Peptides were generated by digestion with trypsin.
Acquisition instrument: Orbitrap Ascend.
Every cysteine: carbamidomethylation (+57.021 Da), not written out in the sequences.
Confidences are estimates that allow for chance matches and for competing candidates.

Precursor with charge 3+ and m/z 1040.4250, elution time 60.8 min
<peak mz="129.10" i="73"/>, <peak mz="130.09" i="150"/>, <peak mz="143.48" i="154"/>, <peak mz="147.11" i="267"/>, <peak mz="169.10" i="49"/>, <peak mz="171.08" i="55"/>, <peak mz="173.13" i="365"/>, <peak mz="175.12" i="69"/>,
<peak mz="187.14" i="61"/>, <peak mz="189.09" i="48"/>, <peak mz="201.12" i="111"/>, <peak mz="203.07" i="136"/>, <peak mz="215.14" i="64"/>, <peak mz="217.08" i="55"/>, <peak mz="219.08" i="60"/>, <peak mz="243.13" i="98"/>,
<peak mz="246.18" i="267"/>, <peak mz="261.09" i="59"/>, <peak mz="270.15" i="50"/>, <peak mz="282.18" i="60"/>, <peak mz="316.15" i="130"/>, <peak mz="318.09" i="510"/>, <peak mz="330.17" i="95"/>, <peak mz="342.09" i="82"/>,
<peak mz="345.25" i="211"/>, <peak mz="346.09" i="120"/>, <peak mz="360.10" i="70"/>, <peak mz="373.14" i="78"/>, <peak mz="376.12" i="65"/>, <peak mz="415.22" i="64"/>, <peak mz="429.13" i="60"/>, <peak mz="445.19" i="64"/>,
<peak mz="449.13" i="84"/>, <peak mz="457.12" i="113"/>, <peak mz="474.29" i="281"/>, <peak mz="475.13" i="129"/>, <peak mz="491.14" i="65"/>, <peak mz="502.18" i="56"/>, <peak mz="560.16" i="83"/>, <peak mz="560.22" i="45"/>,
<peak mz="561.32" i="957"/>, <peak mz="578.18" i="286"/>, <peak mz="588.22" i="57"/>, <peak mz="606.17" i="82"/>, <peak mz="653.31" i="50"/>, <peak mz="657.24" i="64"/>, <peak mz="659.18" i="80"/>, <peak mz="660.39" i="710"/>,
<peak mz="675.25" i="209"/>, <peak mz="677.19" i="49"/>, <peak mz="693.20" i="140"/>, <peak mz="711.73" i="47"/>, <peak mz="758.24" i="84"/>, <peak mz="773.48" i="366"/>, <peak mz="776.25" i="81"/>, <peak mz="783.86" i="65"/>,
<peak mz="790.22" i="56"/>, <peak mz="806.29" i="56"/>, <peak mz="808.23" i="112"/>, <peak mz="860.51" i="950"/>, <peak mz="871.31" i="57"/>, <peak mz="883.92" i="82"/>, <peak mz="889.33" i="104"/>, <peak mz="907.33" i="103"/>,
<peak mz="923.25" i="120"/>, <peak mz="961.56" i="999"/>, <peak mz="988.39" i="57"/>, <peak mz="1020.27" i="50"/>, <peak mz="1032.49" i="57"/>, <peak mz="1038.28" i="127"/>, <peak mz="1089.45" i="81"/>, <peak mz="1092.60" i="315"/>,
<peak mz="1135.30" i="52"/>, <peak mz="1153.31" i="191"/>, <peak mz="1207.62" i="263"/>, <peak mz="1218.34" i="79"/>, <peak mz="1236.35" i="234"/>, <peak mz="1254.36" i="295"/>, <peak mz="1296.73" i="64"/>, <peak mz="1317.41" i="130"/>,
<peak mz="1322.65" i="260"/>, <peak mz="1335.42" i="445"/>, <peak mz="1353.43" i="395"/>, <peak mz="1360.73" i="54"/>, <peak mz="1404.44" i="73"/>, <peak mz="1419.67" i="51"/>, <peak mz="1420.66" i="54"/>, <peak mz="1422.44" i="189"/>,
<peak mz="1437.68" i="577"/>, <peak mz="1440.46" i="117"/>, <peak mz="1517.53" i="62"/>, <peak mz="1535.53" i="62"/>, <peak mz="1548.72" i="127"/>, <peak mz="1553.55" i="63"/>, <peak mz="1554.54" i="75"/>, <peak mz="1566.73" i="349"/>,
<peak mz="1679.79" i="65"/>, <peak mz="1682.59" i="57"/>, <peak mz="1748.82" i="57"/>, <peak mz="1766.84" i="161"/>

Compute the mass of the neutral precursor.
The value is 3118.253 Da, the product of (m/z − 1.00728) and 3.

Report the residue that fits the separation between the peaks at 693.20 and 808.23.
The interval measures 115.03 and matches aspartate (D), residue mass 115.03.

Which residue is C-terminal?
Lysine, written K.

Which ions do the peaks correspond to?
{"147.11": "y1", "246.18": "y2", "345.25": "y3", "173.13": "y3(2+)", "474.29": "y4", "561.32": "y5", "660.39": "y6", "773.48": "y7", "860.51": "y8", "961.56": "y9", "1092.60": "y10", "1207.62": "y11", "1322.65": "y12", "1437.68": "y13", "1566.73": "y14", "783.86": "y14(2+)", "1679.79": "y15", "1766.84": "y16", "883.92": "y16(2+)", "203.07": "b2", "318.09": "b3", "449.13": "b4", "578.18": "b5", "693.20": "b6", "808.23": "b7", "923.25": "b8", "1038.28": "b9", "1153.31": "b10", "1254.36": "b11", "1353.43": "b12", "1440.46": "b13", "1553.55": "b14", "1682.59": "b15", "129.10": "y1-18", "130.09": "y1-17", "1419.67": "y13-18", "1420.66": "y13-17", "1548.72": "y14-18", "1748.82": "y16-18", "1032.49": "y19-18(2+)", "560.16": "b5-18", "790.22": "b7-18", "1020.27": "b9-18", "1135.30": "b10-18", "1236.35": "b11-18", "1335.42": "b12-18", "1422.44": "b13-18", "1535.53": "b14-18", "171.08": "internal-TS-18", "189.09": "internal-TS", "201.12": "internal-TV", "215.14": "internal-LE-28", "217.08": "internal-DT", "243.13": "internal-LE", "261.09": "internal-ME", "316.15": "internal-DTV", "330.17": "internal-SLE", "342.09": "internal-EDD-18", "346.09": "internal-DDD", "360.10": "internal-EDD", "376.12": "internal-DME", "415.22": "internal-VSEV", "445.19": "internal-SLED", "475.13": "internal-EDDD", "491.14": "internal-DDME", "1554.54": "b14 M+1"}

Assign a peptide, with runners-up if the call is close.
SDDMEDDDDDTVSLEDDDMTSLVSEVVK, probability 99%

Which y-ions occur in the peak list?
y1, y2, y3, y4, y5, y6, y7, y8, y9, y10, y11, y12, y13, y14, y15 and y16.

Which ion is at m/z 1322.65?
m/z: 1322.65 | Ion: y12 | Description: the last 12 residues (DDMTSLVSEVVK), charge 1+

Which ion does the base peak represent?
m/z 961.56 is identified as y9, representing the last 9 residues (TSLVSEVVK), charge 1+.

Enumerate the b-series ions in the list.
b2, b3, b4, b5, b6, b7, b8, b9, b10, b11, b12, b13, b14 and b15.